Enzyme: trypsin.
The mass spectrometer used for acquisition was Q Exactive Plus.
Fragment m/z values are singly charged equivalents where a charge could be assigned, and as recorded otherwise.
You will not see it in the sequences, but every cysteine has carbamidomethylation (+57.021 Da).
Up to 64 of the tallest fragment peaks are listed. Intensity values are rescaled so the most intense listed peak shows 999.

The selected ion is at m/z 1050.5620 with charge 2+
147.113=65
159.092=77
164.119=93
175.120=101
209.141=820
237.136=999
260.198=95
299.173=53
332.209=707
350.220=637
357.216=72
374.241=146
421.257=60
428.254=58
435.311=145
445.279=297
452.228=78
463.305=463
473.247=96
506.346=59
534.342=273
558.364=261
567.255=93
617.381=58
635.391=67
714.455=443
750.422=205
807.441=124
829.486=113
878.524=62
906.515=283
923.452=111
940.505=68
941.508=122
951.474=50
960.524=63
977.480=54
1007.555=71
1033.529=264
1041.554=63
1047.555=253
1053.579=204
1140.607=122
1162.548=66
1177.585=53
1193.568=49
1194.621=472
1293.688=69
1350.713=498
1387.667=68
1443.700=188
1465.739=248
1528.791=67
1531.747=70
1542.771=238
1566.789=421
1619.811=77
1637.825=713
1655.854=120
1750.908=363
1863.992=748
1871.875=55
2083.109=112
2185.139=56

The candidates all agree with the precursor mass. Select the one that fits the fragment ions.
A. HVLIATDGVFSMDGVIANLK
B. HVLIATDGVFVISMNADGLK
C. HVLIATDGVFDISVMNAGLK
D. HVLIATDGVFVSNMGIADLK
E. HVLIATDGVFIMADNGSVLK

Result: A, HVLIATDGVFSMDGVIANLK. Matched b and y ions: 30 for A, 20 for B, 20 for C, 20 for D and 20 for E.

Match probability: 99%
Fragment matches: 147.113 -> y1+; 209.141 -> a2+; 237.136 -> b2+; 260.198 -> y2+; 299.173 -> internal IAN; 332.209 -> b3-H2O+; 350.220 -> b3+; 357.216 -> y3-NH3+; 374.241 -> y3+; 428.254 -> y4-NH3+; 435.311 -> a4+; 445.279 -> y4+; 463.305 -> b4+; 506.346 -> a5+; 534.342 -> b5+; 558.364 -> y5+; 617.381 -> b6-H2O+; 635.391 -> b6+; 714.455 -> y7+; 750.422 -> b7+; 807.441 -> b8+; 829.486 -> y8+; 906.515 -> b9+; 960.524 -> y9+; 1041.554 -> parent-H2O++; 1047.555 -> y10+; 1053.579 -> b10+; 1140.607 -> b11+; 1194.621 -> y11+; 1293.688 -> y12+; 1350.713 -> y13+; 1443.700 -> b14+; 1465.739 -> y14+; 1542.771 -> b15+; 1566.789 -> y15+; 1619.811 -> y16-H2O+; 1637.825 -> y16+; 1655.854 -> b16+; 1750.908 -> y17+; 1863.992 -> y18+